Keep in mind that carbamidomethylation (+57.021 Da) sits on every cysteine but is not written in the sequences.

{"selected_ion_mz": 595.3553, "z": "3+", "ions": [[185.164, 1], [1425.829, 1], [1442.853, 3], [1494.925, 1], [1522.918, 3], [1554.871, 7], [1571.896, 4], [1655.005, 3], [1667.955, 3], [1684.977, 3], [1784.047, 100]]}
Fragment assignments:
m/z 185.16: a2+
m/z 1425.83: y12-NH3+
m/z 1442.85: y12+
m/z 1522.92: b13-NH3+
m/z 1554.87: y13-NH3+
m/z 1571.90: y13+
m/z 1667.96: y14-NH3+
m/z 1684.98: y14+
m/z 1784.05: prec+
Leading candidate: VIEYARLRGIRVLPE, probability 60%

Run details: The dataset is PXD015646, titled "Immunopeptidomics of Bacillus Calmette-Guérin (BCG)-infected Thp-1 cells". Recorded for this sample: organism: Homo sapiens infected with Mycobacterium bovis BCG; strain: THP-1; material: macrophage-like cells (PMA-differentiated); treatment: infection with BCG-GFP; extract: HLA class I-bound peptides (W6/32 immunoprecipitation); fraction: pooled odd HPLC fractions. Prep note: protease digestion skipped. Run on Orbitrap Fusion Lumos.